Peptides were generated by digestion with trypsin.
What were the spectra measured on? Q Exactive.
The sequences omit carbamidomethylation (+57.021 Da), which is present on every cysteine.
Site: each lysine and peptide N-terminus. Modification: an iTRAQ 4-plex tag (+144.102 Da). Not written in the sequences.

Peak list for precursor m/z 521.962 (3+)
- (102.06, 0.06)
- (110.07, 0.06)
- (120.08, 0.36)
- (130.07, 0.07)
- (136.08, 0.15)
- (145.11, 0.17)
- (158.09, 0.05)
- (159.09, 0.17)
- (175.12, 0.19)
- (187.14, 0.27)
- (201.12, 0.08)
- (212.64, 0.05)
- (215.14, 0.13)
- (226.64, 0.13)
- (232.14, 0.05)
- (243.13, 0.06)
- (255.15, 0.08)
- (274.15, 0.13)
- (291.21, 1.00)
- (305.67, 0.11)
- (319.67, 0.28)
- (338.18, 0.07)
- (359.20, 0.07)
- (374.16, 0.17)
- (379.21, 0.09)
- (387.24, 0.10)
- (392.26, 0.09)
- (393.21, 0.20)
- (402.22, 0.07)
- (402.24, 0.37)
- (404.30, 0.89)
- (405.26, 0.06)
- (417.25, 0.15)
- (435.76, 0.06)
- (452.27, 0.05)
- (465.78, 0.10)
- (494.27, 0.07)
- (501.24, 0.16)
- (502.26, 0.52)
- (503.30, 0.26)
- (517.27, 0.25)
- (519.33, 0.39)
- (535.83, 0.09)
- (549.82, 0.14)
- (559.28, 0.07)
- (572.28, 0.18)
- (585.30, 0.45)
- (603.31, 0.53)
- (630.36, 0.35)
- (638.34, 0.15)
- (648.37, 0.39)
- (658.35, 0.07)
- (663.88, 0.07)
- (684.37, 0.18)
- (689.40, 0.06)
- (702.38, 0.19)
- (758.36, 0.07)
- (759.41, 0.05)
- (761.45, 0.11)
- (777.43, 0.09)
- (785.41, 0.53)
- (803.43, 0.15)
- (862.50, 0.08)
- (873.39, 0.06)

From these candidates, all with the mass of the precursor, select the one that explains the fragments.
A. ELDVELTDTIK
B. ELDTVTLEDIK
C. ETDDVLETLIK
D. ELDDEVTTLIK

B, ELDTVTLEDIK. Matched b and y fragment ions: 5 for A, 12 for B, 3 for C and 5 for D.

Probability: 99%
Peaks accounted for: 291.21 (y1), 404.30 (y2), 785.41 (b6-18), 603.31 (b4), 502.26 (b3), 585.30 (b4-18), 648.37 (y4), 519.33 (y3), 630.36 (y4-18), 187.14 (int. TL-28), 702.38 (b5), 684.37 (b5-18), 145.11 (tag ion), 803.43 (b6), 274.15 (b1), 215.14 (int. TL), 761.45 (y5), 387.24 (b2), 201.12 (int. TV), 862.50 (y6), 102.06 (imm(E)), 243.13 (int. LE)